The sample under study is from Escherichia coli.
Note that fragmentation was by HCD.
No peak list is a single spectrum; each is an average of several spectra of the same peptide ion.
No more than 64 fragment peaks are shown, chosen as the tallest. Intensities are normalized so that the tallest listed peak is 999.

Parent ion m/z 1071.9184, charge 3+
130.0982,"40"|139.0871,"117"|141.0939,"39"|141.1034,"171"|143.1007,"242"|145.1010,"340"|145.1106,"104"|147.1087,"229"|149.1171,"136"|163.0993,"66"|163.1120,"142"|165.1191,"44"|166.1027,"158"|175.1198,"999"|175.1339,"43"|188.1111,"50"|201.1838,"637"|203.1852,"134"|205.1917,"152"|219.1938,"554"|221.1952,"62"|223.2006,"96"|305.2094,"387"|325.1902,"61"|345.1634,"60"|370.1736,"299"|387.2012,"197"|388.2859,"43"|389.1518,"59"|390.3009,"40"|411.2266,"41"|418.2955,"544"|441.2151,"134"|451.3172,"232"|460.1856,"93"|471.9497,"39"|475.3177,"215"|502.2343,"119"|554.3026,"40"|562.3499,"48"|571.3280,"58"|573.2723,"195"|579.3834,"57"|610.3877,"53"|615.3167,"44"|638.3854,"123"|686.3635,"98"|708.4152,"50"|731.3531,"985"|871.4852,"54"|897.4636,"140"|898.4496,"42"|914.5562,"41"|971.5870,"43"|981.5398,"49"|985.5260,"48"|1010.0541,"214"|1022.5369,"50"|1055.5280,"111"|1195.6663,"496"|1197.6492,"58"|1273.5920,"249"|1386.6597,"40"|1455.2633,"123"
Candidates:
1. [iTRAQ8plex]-IGYSGDSSSDISLK[iTRAQ8plex]PLNYEQK[iTRAQ8plex] (0.99)
PTMs: an iTRAQ 8-plex tag on the N-terminus, an iTRAQ 8-plex tag on K14 and an iTRAQ 8-plex tag on K21
Formula: C121[13C]21H229N34[15N]3O46
Monoisotopic mass: 3212.7333 Da
Bond coverage: 12 of 20
Organism: Escherichia coli
Fragment assignments: tag ion (305.2094), int. PLN (325.1902), a1 (390.3009), b1 (418.2955), y1 (451.3172), b2 (475.3177), y2-NH3 (562.3499), y2 (579.3834), a3 (610.3877), b3 (638.3854), y3 (708.4152), y4 (871.4852), b6 (897.4636), y10 2+ (914.5562), y5 (985.5260), b14 2+ (1010.0541), y7 (1195.6663), b10 (1273.5920), b11 (1386.6597)